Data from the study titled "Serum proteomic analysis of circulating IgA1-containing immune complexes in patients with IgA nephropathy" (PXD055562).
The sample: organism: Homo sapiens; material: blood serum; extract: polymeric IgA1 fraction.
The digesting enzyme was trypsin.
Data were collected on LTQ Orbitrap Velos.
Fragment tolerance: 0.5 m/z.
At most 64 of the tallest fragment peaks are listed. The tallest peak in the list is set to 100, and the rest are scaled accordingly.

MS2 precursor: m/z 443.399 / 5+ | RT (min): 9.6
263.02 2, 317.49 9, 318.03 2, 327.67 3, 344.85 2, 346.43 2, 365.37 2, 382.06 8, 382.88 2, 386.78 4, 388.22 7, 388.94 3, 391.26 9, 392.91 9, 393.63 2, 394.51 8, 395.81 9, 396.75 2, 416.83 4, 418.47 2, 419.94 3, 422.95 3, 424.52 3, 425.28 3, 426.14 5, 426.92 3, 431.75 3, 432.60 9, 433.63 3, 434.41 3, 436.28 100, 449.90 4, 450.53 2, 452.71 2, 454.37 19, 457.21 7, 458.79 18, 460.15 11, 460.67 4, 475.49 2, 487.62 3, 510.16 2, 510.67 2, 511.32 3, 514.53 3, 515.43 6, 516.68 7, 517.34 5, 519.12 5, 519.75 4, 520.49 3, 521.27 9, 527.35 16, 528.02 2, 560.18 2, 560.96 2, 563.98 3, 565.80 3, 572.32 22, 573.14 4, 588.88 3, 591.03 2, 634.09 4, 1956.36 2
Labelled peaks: 388.22 (y4), 263.02 (y5++), 327.67 (y6++), 431.75 (y8++), 460.15 (y9++), 516.68 (y10++), 344.85 (y10+++), 588.88 (y12++), 392.91 (y12+++), 527.35 (y15+++), 565.80 (y16+++), 382.06 (b3), 519.12 (b4), 634.09 (b5), 317.49 (b5++), 432.60 (y13-H2O+++ or b11+++), 382.88 (b3 isotope)
Call: HEDHDHEHGSLGAHEHGVGR
Reliability: 99%
Modified residues: none
Matched intensity: 25%
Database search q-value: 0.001
Measured neutral mass: 2211.959 Da
Specificity: one end was not made by the enzyme
Order not fixed by the main ion series: H1-D3, H6-H8, G9-S10, A13-H14, G17-R20